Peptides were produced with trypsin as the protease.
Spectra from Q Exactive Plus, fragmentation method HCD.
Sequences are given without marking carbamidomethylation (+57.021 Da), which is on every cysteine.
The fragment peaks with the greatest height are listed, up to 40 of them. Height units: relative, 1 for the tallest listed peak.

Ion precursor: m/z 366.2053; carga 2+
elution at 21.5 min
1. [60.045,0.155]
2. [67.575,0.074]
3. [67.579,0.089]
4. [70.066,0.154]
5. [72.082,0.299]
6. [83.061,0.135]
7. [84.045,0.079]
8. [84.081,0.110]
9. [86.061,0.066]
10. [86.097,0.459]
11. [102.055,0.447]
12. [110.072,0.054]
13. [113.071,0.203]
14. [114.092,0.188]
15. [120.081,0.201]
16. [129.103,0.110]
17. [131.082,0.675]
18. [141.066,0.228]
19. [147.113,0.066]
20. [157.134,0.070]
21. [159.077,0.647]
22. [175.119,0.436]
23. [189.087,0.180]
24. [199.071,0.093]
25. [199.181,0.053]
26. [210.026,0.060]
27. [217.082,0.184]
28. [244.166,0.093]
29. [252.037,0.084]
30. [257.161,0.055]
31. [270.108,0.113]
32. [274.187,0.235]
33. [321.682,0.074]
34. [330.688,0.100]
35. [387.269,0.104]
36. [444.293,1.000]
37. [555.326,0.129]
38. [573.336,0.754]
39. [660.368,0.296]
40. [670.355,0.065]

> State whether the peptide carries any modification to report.
No, none to report.

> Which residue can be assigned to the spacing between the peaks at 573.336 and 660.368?
The separation is 87.032, consistent with serine (S) at residue mass 87.032.

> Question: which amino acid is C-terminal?
Arginine, symbol R.

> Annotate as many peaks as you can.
{"y1+": 175.119, "y2+": 274.187, "y3+": 387.269, "y4+": 444.293, "y5+": 573.336, "y6+": 660.368, "y6++": 330.688, "b2+": 159.077, "y2-NH3+": 257.161, "y5-H2O+": 555.326, "y6-H2O++": 321.682, "b2-H2O+": 141.066, "b3-H2O+": 270.108, "a2+": 131.082, "SE-CO internal": 189.087, "SE-H2O internal": 199.071, "SE internal": 217.082, "immonium S": 60.045, "immonium V": 72.082, "immonium E-H2O": 84.045, "immonium L/I": 86.097, "immonium E": 102.055}

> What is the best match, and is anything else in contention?
ASEGIVR (99%)

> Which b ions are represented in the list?
b2.

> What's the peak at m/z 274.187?
The signal at m/z 274.187 is annotated y2+: the last 2 residues (VR), charge 1+.